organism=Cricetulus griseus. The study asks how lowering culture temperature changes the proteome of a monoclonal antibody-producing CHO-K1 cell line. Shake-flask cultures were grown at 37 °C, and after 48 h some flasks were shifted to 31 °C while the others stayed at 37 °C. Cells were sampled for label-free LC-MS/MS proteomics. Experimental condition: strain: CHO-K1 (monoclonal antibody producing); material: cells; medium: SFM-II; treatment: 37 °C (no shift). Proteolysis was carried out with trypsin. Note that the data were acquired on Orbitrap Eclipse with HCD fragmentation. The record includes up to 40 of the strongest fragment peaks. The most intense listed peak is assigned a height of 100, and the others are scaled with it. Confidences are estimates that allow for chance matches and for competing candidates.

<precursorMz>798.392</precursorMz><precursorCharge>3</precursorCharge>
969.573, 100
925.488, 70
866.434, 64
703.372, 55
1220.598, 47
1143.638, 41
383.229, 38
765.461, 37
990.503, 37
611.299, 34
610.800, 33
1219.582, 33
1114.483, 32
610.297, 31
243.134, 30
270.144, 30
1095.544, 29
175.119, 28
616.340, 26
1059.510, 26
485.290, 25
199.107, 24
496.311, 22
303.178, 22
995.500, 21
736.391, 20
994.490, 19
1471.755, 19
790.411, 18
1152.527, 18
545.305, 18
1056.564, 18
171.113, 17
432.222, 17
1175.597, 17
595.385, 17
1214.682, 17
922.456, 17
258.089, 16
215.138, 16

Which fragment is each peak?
{"y1": 175.119, "a2": 215.138, "b2": 243.134, "y2": 303.178, "y3": 432.222, "y4": 545.305, "y5": 616.340, "y6": 703.372, "y7": 866.434, "y8": 994.490, "y8 13C": 995.500, "y9": 1095.544}

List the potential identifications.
{"LEQASQAQAELETQYSALEQR": "99%"}

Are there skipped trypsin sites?
No site was missed.